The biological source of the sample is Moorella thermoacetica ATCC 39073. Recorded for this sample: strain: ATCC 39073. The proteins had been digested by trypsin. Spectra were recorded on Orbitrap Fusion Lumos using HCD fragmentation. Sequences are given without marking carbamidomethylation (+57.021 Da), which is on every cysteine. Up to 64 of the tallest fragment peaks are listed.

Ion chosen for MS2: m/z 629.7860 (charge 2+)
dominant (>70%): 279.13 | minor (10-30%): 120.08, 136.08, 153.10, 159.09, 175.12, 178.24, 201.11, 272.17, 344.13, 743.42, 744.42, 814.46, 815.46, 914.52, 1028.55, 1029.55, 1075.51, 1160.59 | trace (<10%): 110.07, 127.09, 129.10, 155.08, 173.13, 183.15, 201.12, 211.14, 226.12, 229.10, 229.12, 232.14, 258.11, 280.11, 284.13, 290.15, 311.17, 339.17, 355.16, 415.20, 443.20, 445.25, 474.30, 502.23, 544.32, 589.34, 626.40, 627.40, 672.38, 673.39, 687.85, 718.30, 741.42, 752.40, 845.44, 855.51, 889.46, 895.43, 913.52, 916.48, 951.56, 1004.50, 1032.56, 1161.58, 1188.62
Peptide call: EAGVYSEMIPY [0.50]
Fragment ions:
mz,ion
279.13,y2
258.11,b3
339.17,b4-H2O
502.23,b5-H2O
718.30,b7-H2O
136.08,immonium Y